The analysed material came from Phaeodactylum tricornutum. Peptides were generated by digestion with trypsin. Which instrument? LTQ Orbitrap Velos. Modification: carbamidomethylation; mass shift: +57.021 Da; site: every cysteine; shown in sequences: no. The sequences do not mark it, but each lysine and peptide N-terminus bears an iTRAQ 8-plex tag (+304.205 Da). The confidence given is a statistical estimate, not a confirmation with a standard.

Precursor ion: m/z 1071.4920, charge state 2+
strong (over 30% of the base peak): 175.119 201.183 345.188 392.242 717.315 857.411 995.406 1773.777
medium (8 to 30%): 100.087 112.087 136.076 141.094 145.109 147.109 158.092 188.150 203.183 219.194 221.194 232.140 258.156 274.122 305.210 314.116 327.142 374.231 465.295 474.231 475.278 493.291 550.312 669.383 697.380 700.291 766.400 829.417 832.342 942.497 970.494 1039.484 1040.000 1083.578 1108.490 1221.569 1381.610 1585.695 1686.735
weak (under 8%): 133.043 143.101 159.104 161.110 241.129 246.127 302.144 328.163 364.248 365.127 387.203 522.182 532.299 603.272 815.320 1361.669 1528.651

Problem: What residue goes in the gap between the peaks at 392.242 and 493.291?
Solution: It works out to 101.049, which fits threonine (T) (residue mass 101.048).

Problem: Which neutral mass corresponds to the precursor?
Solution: It comes to 2140.969 Da, via (m/z − 1.00728) × 2.

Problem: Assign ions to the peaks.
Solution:
175.119	y1 +R
392.242	b1 +S
493.291	b2 +T
550.312	b3 +G
697.380	b4 +F
857.411	b5 +C
970.494	b6 +L
1083.578	b7 +I
1361.669	b9 +YD
158.092	y1-NH3
258.156	y2-CH4SO
345.188	y3-CH4SO
474.231	y4-CH4SO
603.272	y5-CH4SO
717.315	y6-CH4SO
832.342	y7-CH4SO
995.406	y8-CH4SO
1108.490	y9-CH4SO
1221.569	y10-CH4SO
1381.610	y11-CH4SO
1585.695	y13-CH4SO
1686.735	y14-CH4SO
475.278	b2-H2O
532.299	b3-H2O
364.248	a1
465.295	a2
669.383	a4
829.417	a5
942.497	a6
1039.484	p-CH4SO++
365.127	internal GFC
387.203	internal CLI
522.182	internal YDNE
112.087	imm(R-NH3)
133.043	imm(C(cam))
136.076	imm(Y)
305.210	cleaved tag

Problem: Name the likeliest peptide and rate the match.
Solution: STGFCLIYDNEESM(ox)R
Chance of being right: 0.99
Close rivals: none found

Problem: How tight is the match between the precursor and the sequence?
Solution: theoretical_mz=1071.4929; error=-0.8 ppm.

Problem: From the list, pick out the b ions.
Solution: b1, b2, b3, b4, b5, b6, b7 and b9.